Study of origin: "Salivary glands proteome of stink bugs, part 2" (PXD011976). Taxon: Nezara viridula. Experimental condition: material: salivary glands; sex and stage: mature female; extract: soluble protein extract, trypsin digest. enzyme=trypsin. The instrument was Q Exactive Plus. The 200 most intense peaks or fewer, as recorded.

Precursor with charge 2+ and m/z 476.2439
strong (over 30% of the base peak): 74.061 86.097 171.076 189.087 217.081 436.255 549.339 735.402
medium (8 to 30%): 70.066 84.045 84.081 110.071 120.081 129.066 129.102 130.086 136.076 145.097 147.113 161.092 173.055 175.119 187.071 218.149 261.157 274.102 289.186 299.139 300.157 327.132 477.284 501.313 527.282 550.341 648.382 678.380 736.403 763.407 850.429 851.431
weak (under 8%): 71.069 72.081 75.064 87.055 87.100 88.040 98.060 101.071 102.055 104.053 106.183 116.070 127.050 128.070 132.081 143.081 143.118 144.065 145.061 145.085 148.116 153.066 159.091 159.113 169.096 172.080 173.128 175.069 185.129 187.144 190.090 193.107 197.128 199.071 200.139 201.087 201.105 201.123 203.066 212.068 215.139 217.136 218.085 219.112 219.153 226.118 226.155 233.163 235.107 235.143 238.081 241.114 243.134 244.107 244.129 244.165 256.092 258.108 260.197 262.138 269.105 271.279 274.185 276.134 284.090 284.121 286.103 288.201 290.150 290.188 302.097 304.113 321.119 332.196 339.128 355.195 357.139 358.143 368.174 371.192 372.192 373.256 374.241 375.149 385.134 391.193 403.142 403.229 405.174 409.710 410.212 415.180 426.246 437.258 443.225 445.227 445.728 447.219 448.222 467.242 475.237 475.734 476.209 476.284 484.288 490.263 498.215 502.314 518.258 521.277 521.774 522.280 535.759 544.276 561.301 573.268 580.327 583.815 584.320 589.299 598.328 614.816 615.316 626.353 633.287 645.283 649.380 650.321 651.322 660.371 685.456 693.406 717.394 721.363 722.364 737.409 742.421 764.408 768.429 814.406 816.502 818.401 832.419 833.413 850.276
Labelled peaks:
147.113: y1
218.149: y2
289.186: y3
436.255: y4
549.339: y5
678.380: y6
735.402: y7
850.429: y8
217.081: b2
274.102: b3
403.142: b4
129.102: y1-H2O
130.086: y1-NH3
200.139: y2-H2O
201.123: y2-NH3
660.371: y6-H2O
717.394: y7-H2O
832.419: y8-H2O
199.071: b2-H2O
256.092: b3-H2O
385.134: b4-H2O
498.215: b5-H2O
645.283: b6-H2O
74.061: a1
189.087: a2
375.149: a4
143.081: internal AA
145.061: internal DG-CO
173.055: internal DG
187.071: internal GE
215.139: internal EI-CO
219.112: internal FA
243.134: internal EI
290.150: internal FAA
300.157: internal GEI
302.097: internal DGE
332.196: internal IFA
415.180: internal DGEI
447.219: internal GEIF
84.045: immonium E-H2O
84.081: immonium K-NH3
86.097: immonium L/I
88.040: immonium D
102.055: immonium E
120.081: immonium F
75.064: a1 isotope
87.100: immonium L/I isotope
148.116: y1 isotope
190.090: a2 isotope
218.085: b2 isotope
219.153: y2 isotope
290.188: y3 isotope
437.258: y4 isotope
550.341: y5 isotope
736.403: y7 isotope
737.409: y7 2nd isotope
851.431: y8 isotope
Peptide candidates:
  TDGEIFAAK (confidence 99%)
PTMs: none; Share of listed intensity explained: 58%; Bond coverage: 8 of 8; Protein match: Large ribosomal subunit protein eL6 (NEZAVI_LOCUS12975, A0A9P0HM39); Species: Nezara viridula